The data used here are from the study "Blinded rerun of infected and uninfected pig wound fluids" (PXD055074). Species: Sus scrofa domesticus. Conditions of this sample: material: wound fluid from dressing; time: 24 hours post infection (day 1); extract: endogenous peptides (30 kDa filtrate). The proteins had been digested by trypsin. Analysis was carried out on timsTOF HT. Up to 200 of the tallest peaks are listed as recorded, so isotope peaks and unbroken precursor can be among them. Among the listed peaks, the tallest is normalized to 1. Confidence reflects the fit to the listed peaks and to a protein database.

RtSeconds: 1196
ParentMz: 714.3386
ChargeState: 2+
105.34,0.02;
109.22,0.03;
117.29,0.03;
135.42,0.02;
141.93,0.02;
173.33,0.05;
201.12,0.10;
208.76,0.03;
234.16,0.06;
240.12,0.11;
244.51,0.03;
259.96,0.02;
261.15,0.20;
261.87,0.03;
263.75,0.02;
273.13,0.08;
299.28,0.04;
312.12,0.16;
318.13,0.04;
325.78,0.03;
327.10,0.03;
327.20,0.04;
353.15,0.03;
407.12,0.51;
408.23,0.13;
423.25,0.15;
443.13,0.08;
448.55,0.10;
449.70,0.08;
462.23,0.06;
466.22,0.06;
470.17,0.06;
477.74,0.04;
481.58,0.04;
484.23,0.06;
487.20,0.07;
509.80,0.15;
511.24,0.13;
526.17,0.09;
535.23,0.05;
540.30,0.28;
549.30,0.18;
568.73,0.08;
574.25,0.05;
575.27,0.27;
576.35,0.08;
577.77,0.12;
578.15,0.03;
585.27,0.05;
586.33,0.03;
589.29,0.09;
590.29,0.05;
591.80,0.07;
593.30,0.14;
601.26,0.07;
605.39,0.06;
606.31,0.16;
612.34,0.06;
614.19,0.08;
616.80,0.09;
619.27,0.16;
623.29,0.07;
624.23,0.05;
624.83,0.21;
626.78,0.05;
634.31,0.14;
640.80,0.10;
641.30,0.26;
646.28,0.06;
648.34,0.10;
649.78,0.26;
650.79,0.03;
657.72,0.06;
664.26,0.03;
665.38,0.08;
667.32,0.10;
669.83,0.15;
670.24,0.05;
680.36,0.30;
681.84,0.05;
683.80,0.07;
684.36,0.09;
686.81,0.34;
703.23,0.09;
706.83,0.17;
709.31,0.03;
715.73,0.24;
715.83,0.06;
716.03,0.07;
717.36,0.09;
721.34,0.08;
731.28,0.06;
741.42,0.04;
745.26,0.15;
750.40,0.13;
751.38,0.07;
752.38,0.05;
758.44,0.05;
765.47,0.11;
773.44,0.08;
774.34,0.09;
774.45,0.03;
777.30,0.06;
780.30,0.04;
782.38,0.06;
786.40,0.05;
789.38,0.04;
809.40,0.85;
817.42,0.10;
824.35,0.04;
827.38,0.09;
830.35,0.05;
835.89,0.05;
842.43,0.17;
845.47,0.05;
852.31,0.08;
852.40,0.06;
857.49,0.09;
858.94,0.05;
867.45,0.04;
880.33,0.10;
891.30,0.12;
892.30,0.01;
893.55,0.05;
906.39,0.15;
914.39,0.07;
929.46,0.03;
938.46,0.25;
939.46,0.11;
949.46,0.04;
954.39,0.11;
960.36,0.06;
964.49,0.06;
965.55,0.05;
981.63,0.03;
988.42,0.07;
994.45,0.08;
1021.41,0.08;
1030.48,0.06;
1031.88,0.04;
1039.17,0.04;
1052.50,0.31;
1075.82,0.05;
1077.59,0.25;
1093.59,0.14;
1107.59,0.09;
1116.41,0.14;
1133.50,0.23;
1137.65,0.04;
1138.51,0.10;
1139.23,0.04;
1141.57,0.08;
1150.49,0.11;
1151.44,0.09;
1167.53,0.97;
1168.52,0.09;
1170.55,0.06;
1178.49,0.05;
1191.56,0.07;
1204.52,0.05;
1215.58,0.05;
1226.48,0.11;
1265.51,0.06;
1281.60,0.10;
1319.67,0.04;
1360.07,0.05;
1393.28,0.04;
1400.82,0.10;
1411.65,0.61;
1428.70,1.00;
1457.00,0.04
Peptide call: FIDNEEQEYIK (very high)
PTMs: none
Elemental formula: C64H94N14O23
Calculated mass: 1426.6616 Da
Backbone bonds with an ion: 7 of 10
Measured neutral mass: 1426.663 Da
Identified fragments: 423.25 is y3 | 575.27 is y9-H2O²⁺ | 601.26 is b5-H2O | 619.27 is b5 | 640.80 is y10²⁺ | 680.36 is y5 | 731.28 is b6-NH3 | 809.40 is y6 | 938.46 is y7 | 939.46 is y7 iso1 | 1052.50 is y8 | 1150.49 is b9-H2O | 1151.44 is b9-NH3 | 1167.53 is y9